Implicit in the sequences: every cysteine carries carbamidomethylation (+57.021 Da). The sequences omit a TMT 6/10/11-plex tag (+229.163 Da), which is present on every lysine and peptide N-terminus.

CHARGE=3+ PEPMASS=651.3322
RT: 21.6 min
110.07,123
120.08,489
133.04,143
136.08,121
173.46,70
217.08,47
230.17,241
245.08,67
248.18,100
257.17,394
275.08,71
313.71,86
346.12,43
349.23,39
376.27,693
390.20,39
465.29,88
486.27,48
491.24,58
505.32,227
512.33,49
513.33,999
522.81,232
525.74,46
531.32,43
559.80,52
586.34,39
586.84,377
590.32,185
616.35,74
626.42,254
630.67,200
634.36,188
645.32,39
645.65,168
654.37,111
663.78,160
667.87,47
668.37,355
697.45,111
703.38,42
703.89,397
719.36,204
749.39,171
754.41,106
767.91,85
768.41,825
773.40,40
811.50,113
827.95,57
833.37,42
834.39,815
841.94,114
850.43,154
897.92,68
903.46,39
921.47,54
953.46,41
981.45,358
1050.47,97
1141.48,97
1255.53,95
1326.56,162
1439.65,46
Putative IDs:
- CTVEDFCNAIHK [near certain, 99%]
Mods: only the fixed ones | Calculated monoisotopic mass: 1950.9697 Da | Precursor error: +2.6 ppm | Intensity explained: 57% | Bond coverage: 11 of 11 | Measured neutral mass: 1950.975 Da | Order taken from the database: none
Fragment annotation:
376.27: y1 +K
513.33: y2 +H
257.17: y2^2
626.42: y3 +I
313.71: y3^2
697.45: y4 +A
349.23: y4^2
811.50: y5 +N
486.27: y6^2 +C
559.80: y7^2 +F
390.20: b1 +C
491.24: b2 +T
590.32: b3 +V
719.36: b4 +E
834.39: b5 +D
981.45: b6 +F
1141.48: b7 +C
1255.53: b8 +N
1326.56: b9 +A
1439.65: b10 +I
953.46: a6
645.32: prec-18^3
645.65: prec-17^3
217.08: internal ED-28
245.08: internal ED
275.08: internal CN
346.12: internal CNA
110.07: imm H
120.08: imm F
133.04: imm C(cam)
230.17: tag ion
Likely also present: NKLDDQYAEFATDEEK [z=4] - y2 505.32, y3 634.36, y4 749.39, y5 850.43, y6 921.47

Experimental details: The sample comes from Thermochaetoides thermophila. The sample: strain: CGMCC 3.17990; material: mycelium; medium: CCM medium; time: 3 days growth; temperature: 30, 50 and 55 °C mixed in one TMT set; fraction: 4. Cleavage enzyme: trypsin. These are HCD spectra acquired on Q Exactive Plus.